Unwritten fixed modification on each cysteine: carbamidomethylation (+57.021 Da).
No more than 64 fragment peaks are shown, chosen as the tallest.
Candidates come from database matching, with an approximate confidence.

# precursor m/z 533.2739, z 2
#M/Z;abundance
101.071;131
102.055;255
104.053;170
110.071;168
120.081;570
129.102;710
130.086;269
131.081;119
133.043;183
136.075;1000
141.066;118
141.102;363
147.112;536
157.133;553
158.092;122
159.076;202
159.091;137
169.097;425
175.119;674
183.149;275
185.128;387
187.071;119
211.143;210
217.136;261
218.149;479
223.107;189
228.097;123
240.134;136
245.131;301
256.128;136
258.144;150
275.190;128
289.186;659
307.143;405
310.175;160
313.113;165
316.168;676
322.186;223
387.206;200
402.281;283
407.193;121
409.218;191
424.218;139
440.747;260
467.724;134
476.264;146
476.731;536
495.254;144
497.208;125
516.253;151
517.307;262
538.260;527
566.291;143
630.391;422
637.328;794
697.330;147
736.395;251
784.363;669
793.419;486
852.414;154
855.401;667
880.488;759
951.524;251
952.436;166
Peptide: LPASMAANYK [99%]
Modifications: none | Chemical formula: C47H76N12O14S | Precursor mass error: +0.7 ppm | Share of listed intensity explained: 31% | Cleavages seen: 9 of 9 | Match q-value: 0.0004 | From protein: KH domain-containing, RNA-binding, signal transduction-associated protein 2-like isoform X1 (LOC116292631, A0A6P8HJ11) | Protein positions: 395-404
Peak annotations:
* 147.112 = y1 +K
* 310.175 = y2 +Y
* 424.218 = y3 +N
* 495.254 = y4 +A
* 566.291 = y5 +A
* 697.330 = y6 +M
* 784.363 = y7 +S
* 855.401 = y8 +A
* 476.731 = y9(2+) +P
* 211.143 = b2 +LP
* 129.102 = y1-18
* 130.086 = y1-17
* 407.193 = y3-17
* 467.724 = y9-18(2+)
* 183.149 = a2
* 256.128 = int. PAS
* 104.053 = imm. M
* 136.075 = imm. Y
Further peaks fit a co-eluting peptide: DGTGVVEYAR, 2+, precursor 533.76. Ions: y1 175.119, y3 409.218, y4 538.260, y5 637.328, y6 736.395, y7 793.419

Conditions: organism=Actinia fragacea. Sample details: material: nematocysts; extract: SDT buffer protein extract, trypsin digest. Digestion enzyme: trypsin. Instrument | Q Exactive HF.